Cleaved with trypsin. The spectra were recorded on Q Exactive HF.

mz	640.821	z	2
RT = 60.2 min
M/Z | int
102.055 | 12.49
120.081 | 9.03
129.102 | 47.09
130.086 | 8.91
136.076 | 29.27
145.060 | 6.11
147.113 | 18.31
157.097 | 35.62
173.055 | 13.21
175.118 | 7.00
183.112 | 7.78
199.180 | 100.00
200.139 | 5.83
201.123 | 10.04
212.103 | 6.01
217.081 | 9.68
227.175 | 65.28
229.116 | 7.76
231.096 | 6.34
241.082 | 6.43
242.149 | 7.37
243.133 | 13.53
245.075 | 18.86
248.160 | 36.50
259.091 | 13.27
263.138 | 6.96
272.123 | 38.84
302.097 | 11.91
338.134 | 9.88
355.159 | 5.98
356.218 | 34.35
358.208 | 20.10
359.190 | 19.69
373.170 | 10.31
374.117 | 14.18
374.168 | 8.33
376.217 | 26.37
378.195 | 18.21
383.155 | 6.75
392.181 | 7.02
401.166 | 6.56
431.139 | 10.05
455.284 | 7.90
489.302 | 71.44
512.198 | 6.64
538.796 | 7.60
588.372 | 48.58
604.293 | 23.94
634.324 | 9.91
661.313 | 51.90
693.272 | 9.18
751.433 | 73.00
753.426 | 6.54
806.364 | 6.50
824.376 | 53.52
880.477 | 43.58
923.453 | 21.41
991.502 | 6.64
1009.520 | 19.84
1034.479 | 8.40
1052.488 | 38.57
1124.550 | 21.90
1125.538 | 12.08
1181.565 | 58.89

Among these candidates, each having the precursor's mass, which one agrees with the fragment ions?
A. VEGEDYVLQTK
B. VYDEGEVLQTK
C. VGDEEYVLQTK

C
Match counts for b and y ions: 9 for A, 8 for B and 14 for C.

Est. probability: 0.99
Annotation: 102.055 [Imm-E], 129.102 [a2], 130.086 [y1-17], 136.076 [Imm-Y], 145.060 [int GD-28], 147.113 [y1], 157.097 [b2], 173.055 [int GD], 217.081 [int DE-28], 231.096 [int EE-28], 241.082 [int EE-18], 242.149 [int LQ], 245.075 [int DE], 248.160 [y2], 259.091 [int EE], 263.138 [int YV], 272.123 [b3], 302.097 [int GDE], 358.208 [y3-18], 359.190 [y3-17], 373.170 [a4], 374.117 [int DEE], 374.168 [int EYV-18], 376.217 [y3], 383.155 [b4-18], 392.181 [int EYV], 401.166 [b4], 431.139 [int GDEE], 489.302 [y4], 512.198 [b5-18], 588.372 [y5], 693.272 [b6], 751.433 [y6], 880.477 [y7], 991.502 [y8-18], 1009.520 [y8], 1124.550 [y9], 1181.565 [y10]
Likely interfering peptide: IIEVYGPESSGK (2+, m/z 639.83): 227.175 [b2], 356.218 [b3], 378.195 [y4], 455.284 [b4], 604.293 [y6], 661.313 [y7], 824.376 [y8], 1052.488 [y10]